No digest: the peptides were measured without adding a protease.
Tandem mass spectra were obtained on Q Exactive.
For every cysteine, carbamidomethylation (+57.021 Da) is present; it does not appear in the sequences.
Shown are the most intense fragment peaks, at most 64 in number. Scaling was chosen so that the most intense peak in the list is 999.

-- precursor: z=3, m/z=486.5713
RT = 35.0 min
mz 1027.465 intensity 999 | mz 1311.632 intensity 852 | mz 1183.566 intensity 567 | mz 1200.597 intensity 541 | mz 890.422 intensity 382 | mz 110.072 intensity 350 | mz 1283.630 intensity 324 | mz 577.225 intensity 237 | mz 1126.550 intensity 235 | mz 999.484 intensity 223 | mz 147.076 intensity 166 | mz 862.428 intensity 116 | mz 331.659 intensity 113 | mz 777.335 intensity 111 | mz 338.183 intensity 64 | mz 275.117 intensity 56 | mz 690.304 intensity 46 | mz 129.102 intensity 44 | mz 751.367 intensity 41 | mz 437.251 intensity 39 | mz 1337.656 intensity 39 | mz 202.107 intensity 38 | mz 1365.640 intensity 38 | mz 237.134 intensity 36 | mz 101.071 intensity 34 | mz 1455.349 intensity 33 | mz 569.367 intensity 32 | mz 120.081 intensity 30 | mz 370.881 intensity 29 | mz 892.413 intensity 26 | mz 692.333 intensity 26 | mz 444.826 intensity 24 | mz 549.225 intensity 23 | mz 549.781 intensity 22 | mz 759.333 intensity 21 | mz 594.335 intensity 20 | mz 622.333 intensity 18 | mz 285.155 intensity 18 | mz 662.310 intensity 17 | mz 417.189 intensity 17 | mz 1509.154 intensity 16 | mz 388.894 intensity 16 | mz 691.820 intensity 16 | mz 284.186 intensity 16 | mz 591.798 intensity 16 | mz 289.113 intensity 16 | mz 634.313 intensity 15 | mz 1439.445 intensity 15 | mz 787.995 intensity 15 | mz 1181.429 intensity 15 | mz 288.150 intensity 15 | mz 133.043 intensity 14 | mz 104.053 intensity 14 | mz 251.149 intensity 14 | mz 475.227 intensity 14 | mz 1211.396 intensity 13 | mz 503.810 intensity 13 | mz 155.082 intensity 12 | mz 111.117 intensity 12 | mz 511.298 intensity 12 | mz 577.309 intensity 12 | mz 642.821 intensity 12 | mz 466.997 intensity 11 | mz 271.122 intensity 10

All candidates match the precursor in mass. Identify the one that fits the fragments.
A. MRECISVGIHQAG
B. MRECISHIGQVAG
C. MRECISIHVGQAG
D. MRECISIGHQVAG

MRECISIHVGQAG, candidate C. Matched fragment ions of the b and y series: 9 for A, 9 for B, 12 for C and 9 for D.

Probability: 0.99
Peak identities: 101.07 Q immonium | 104.05 M immonium | 110.07 H immonium | 133.04 C(cam) immonium | 147.08 y2 | 237.13 internal HV | 251.15 internal IH | 271.12 b2-17 | 285.16 internal VGQ | 288.15 b2 | 289.11 b4(2+) | 338.18 internal SIH | 417.19 b3 | 437.25 internal SIHV | 549.23 a4 | 577.23 b4 | 662.31 a5 | 690.30 b5 | 751.37 y8-17 | 759.33 b6-18 | 777.34 b6 | 862.43 a7 | 890.42 b7 | 999.48 a8 | 1027.47 b8 | 1126.55 b9 | 1183.57 b10 | 1283.63 a11 | 1311.63 b11 | 1365.64 b12-17